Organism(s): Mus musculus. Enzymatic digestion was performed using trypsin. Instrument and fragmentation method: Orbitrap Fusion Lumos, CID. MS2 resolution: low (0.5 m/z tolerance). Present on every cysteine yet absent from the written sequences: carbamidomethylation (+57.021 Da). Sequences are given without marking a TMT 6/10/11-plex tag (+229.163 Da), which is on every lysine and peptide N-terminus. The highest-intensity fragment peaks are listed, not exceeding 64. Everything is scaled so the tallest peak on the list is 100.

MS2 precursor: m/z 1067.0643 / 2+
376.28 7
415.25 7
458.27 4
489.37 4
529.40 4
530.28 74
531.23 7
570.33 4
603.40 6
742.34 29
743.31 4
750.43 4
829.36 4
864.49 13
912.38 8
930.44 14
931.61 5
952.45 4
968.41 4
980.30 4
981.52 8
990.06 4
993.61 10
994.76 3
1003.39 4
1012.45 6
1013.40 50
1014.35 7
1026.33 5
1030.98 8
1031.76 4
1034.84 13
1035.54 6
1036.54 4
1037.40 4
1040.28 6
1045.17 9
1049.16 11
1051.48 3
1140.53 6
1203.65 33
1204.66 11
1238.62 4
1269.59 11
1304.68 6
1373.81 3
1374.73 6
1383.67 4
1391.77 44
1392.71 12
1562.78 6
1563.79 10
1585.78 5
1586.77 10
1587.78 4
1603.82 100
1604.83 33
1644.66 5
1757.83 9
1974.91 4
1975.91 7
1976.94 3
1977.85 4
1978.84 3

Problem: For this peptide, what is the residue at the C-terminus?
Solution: Lysine (K)

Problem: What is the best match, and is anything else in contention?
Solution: GQDPDSTPLENFNIK
Confidence: almost certain

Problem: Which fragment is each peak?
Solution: y1 at 376.28, y2 at 489.37, y3 at 603.40, y4 at 750.43, y5 at 864.49, y6 at 993.61, y8 at 1203.65, y9 at 1304.68, y10 at 1391.77, y12 at 1603.82, b2 at 415.25, b3 at 530.28, b5 at 742.34, b6 at 829.36, b7 at 930.44, b9 at 1140.53, b10 at 1269.59, b11 at 1383.67, b13 at 1644.66, b14 at 1757.83, y10-H2O at 1373.81, y10-NH3 at 1374.73, y12-H2O at 1585.78, y12-NH3 at 1586.77, b7-H2O at 912.38, b3 M+1 at 531.23, b5 M+1 at 743.31, b7 M+1 at 931.61, y6 M+1 at 994.76, y8 M+1 at 1204.66, y10 M+1 at 1392.71, y12-NH3 M+1 at 1587.78, y12 M+1 at 1604.83

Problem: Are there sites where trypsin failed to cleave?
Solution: No site was missed.

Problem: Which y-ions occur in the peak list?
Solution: y1, y2, y3, y4, y5, y6, y8, y9, y10 and y12.

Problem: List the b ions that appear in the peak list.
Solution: b2, b3, b5, b6, b7, b9, b10, b11, b13 and b14.

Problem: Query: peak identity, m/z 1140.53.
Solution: m/z 1140.53 represents b9, namely the first 9 residues (GQDPDSTPL), charge 1+.